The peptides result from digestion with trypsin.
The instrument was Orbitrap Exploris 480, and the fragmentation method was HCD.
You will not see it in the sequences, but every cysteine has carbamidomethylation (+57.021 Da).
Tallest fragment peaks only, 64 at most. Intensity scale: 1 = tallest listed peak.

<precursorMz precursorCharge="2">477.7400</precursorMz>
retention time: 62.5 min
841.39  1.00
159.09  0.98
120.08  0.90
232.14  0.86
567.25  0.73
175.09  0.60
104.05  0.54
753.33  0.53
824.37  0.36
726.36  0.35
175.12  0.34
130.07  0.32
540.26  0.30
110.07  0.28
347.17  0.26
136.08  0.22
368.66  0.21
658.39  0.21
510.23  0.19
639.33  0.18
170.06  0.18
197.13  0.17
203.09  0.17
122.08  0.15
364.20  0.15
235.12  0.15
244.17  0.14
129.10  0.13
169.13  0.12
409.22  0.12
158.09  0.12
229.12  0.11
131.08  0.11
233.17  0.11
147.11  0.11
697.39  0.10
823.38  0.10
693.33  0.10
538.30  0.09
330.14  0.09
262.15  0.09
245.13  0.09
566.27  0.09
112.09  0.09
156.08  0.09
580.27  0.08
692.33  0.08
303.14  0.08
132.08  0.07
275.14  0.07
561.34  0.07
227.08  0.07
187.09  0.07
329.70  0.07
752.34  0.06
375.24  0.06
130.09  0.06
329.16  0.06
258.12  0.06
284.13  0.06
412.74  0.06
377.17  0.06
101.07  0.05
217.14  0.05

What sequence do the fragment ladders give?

With a charge of 2+, the precursor at m/z 477.7400 amounts to 953.465 Da as a neutral molecule.

The y series goes from the C-terminus, and its starting value is water plus a proton (19.018):
y1 175.12: +156.10 = R
y2 262.15: +87.03 = S
y3 409.22: +147.07 = F
y4 540.26: +131.04 = M
y5 639.33: +99.07 = V
y6 726.36: +87.03 = S
y7 841.39: +115.03 = a gap consistent with D
Interval from the last y ion to the full peptide (MH+): 113.08 = L/I

b series, read from the N-terminus, starting from a proton (1.007):
b2 229.12: +228.11 = perhaps D + L/I, or E + V, or M + P (order unknown)
b 693.33: +464.21 = a gap that this step does not resolve
Whole peptide (MH+, less water) minus the last b ion: 243.13 = perhaps D + K, or R + S (order unknown)

The steps fix L<gap 115.03>SVMFSR, where a mass stands for residues that they leave open. Read L as L or I.

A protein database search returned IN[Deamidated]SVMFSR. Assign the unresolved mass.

115.03 = N[Deamidated] (calculated 115.027)
The peptide's calculated mass is 953.464 Da.

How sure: almost certain, 99%
Assigned peaks:
104.05 → M immonium
112.09 → R-NH3 immonium
120.08 → F immonium
158.09 → y1-NH3+
175.12 → y1+
229.12 → b2+
245.13 → y2-NH3+
262.15 → y2+
409.22 → y3+
540.26 → y4+
639.33 → y5+
693.33 → b6+
726.36 → y6+
823.38 → y7-H2O+
824.37 → y7-NH3+
841.39 → y7+